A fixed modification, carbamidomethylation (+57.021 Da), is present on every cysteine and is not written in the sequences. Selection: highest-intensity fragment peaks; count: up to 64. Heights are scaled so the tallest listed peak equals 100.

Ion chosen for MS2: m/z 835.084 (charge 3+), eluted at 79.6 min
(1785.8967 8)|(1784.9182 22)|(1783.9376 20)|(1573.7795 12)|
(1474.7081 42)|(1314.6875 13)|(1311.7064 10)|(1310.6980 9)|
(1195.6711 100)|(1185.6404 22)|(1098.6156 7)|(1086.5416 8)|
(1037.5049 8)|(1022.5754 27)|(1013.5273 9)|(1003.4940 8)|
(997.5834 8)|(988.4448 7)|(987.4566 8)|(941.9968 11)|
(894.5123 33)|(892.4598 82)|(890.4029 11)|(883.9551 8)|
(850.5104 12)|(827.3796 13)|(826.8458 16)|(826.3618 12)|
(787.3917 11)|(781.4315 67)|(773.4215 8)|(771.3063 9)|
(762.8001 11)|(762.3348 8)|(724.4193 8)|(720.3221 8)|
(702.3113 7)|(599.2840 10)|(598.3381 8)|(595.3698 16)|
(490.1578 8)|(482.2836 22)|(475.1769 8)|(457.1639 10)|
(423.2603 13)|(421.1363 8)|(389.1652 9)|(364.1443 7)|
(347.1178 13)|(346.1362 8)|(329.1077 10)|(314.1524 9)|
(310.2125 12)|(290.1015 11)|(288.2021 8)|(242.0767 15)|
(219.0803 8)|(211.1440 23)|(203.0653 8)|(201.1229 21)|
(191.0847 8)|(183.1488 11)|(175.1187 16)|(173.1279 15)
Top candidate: LSMSSDVPLVCEYQIGEIGHIR, confident, 99%
Modifications: only the fixed ones | Elemental formula: C108H175N29O35S2 | Backbone bonds with an ion: 16 of 21 | Species: Nasonia vitripennis | Stretches of unproven order: L1-S2, S4-D6, P8-L9, G19-H20
Fragment annotation:
(1785.8967 8) (n/a)|(1784.9182 22) (n/a)|(1783.9376 20) (y15)|(1573.7795 12) (y13)|
(1474.7081 42) (y12)|(1314.6875 13) (y11)|(1311.7064 10) (n/a)|(1310.6980 9) (n/a)|
(1195.6711 100) (n/a)|(1185.6404 22) (y10)|(1098.6156 7) (n/a)|(1086.5416 8) (y19++)|
(1037.5049 8) (n/a)|(1022.5754 27) (y9)|(1013.5273 9) (n/a)|(1003.4940 8) (n/a)|
(997.5834 8) (n/a)|(988.4448 7) (n/a)|(987.4566 8) (n/a)|(941.9968 11) (y16++)|
(894.5123 33) (y8)|(892.4598 82) (y15++)|(890.4029 11) (n/a)|(883.9551 8) (y15-NH3++)|
(850.5104 12) (n/a)|(827.3796 13) (n/a)|(826.8458 16) (n/a)|(826.3618 12) (n/a)|
(787.3917 11) (y13++)|(781.4315 67) (y7)|(773.4215 8) (n/a)|(771.3063 9) (n/a)|
(762.8001 11) (n/a)|(762.3348 8) (n/a)|(724.4193 8) (y6)|(720.3221 8) (b7)|
(702.3113 7) (b7-H2O)|(599.2840 10) (internal-PLVCE)|(598.3381 8) (n/a)|(595.3698 16) (y5)|
(490.1578 8) (n/a)|(482.2836 22) (y4)|(475.1769 8) (n/a)|(457.1639 10) (n/a)|
(423.2603 13) (n/a)|(421.1363 8) (internal-MSSD)|(389.1652 9) (internal-SSDV)|(364.1443 7) (n/a)|
(347.1178 13) (n/a)|(346.1362 8) (n/a)|(329.1077 10) (n/a)|(314.1524 9) (b3-H2O)|
(310.2125 12) (internal-VPL)|(290.1015 11) (n/a)|(288.2021 8) (y2)|(242.0767 15) (n/a)|
(219.0803 8) (internal-SM)|(211.1440 23) (internal-PL)|(203.0653 8) (internal-SD)|(201.1229 21) (b2)|
(191.0847 8) (internal-SM-CO)|(183.1488 11) (internal-PL-CO)|(175.1187 16) (y1)|(173.1279 15) (a2)

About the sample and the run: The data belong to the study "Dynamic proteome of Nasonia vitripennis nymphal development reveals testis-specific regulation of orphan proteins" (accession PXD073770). This sample is of Nasonia vitripennis origin. Proteolysis: trypsin. Spectrometer: Q Exactive HF.